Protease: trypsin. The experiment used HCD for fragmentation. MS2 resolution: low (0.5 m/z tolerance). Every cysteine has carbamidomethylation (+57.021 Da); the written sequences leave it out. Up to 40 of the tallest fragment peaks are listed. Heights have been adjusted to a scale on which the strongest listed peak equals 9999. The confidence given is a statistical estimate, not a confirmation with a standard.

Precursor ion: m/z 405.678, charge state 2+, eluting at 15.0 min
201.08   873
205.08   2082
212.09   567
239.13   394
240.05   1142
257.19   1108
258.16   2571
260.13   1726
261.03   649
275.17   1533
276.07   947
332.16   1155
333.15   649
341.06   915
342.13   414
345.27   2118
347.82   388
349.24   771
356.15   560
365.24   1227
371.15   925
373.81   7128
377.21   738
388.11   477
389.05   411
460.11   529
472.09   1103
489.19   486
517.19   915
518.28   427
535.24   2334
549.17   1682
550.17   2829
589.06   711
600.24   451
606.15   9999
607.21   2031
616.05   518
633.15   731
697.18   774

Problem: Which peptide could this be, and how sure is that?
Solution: GM(+15.99)AEMQK, firm

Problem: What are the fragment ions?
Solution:
275.17,y2
535.24,y4
606.15,y5
205.08,b2
276.07,b3
257.19,y2-H2O
517.19,y4-H2O
258.16,y2-NH3 or b3-H2O
607.21,y5 13C

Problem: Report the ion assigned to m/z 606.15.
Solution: m/z 606.15 is due to y5, that is, the last 5 residues (AEMQK), charge 1+.